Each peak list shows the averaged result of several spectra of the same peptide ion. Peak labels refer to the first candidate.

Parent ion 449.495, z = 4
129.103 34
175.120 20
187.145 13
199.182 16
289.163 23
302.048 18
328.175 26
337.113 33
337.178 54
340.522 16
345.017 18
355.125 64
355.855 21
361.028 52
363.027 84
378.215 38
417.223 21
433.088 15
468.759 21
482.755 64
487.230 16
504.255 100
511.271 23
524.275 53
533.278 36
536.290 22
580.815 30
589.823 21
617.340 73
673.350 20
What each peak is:
y1	175.120
y2	289.163
y3	417.223
y4	504.255
y5	617.340
b3	328.175
b8^2	482.755
b9^2	533.278
b9^3	355.855
b10^2	589.823
y4-17	487.230
b9-18^2	524.275
b10-18^2	580.815
ID: GNRKEEIHTLLSQNR - secure, 99%
PTMs: none
Formula: C74H127N27O25
Cleavages seen: 8 of 14
Residues the ladder does not order: G1-R3, K4-H8

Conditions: The specimen is from Escherichia coli. Fragmentation by HCD.